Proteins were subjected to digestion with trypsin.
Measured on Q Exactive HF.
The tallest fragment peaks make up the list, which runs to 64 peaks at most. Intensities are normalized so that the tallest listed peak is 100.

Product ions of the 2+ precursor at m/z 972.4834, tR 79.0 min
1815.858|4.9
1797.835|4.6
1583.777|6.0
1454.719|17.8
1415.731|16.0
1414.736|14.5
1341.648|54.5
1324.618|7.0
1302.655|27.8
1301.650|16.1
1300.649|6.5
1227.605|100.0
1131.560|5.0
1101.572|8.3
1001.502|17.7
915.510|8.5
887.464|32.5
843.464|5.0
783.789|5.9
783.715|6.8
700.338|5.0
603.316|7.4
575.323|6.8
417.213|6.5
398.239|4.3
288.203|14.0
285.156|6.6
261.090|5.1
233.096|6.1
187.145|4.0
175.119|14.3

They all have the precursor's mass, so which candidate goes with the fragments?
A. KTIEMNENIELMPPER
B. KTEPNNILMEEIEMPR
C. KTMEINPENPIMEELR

Result: C, KTMEINPENPIMEELR. Ion matches (b and y): 5 for A, 2 for B and 10 for C.

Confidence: very high, 99%
Ion assignments: y1 at 175.119 | int TM at 233.096 | int ME at 261.090 | y2 at 288.203 | a5 at 575.323 | b5 at 603.316 | b6-NH3 at 700.338 | y7 at 887.464 | y8 at 1001.502 | y10 at 1227.605 | y11-NH3 at 1324.618 | y11 at 1341.648 | y12 at 1454.719 | y13 at 1583.777 | y15-H2O at 1797.835 | y15 at 1815.858